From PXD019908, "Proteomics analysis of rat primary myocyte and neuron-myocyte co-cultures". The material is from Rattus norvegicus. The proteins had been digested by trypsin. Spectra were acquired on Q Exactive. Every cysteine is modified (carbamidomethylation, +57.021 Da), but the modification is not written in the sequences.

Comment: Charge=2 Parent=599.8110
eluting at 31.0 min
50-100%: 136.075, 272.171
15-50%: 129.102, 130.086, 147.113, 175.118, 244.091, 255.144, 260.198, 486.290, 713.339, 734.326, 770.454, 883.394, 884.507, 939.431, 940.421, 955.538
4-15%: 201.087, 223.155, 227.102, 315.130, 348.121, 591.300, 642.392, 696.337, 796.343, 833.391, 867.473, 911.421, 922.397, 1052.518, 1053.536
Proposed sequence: GGEANQRPELK
Probability correct: 99%
Elemental formula: C49H83N17O18
Theoretical neutral mass: 1197.6102 Da
Precursor error: -2.3 ppm
Explained intensity: 58%
Peak identities: 129.102 (y1-H2O); 130.086 (y1-NH3); 147.113 (y1); 201.087 (internal EA); 227.102 (internal PE); 244.091 (b3); 260.198 (y2); 315.130 (b4); 486.290 (y4); 591.300 (prec-NH3^2); 642.392 (y5); 713.339 (b7); 770.454 (y6); 867.473 (y7-NH3); 884.507 (y7); 922.397 (b9-NH3); 939.431 (b9); 955.538 (y8); 1052.518 (b10)